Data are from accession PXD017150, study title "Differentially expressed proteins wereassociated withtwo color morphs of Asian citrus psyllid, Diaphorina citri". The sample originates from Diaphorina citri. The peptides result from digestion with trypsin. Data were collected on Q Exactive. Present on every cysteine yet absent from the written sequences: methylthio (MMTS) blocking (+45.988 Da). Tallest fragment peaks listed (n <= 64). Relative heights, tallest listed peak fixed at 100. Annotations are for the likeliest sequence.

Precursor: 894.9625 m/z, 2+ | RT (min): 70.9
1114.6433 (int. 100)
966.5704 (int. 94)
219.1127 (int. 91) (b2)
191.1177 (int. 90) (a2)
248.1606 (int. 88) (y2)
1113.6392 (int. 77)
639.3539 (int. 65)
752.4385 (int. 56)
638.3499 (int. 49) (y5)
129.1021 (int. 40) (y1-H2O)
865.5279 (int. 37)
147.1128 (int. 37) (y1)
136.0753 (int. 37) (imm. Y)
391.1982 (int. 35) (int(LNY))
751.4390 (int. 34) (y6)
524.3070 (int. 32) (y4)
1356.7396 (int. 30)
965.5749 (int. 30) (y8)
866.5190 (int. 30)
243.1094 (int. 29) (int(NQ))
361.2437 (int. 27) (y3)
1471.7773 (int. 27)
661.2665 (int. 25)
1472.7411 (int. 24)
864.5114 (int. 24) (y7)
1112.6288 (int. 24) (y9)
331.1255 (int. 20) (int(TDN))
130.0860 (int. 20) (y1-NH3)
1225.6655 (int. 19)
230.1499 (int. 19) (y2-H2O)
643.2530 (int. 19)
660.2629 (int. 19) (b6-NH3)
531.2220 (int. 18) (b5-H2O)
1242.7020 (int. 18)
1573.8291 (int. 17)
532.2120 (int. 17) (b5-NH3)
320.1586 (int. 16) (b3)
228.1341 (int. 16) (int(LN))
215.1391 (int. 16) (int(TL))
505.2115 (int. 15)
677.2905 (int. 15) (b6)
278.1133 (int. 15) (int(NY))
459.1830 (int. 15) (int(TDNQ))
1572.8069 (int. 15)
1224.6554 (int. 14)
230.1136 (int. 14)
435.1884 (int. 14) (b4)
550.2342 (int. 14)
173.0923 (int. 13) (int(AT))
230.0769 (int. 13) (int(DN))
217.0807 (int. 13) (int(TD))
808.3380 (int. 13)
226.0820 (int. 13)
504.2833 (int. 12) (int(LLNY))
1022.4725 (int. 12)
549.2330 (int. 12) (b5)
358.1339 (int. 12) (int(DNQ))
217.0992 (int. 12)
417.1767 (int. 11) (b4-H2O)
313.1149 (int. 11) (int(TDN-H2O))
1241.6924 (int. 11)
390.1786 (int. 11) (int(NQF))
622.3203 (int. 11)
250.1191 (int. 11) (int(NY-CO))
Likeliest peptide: FATDNQFTLLNYITK
Certainty: confident
PTMs: none; Error: +0.6 ppm; Bonds covered: 13 of 14; Source protein: LOW QUALITY PROTEIN: apolipophorins-like (LOC103505251, A0A3Q0IJI9); Location: 1177-1191; Observed mass: 1787.910 Da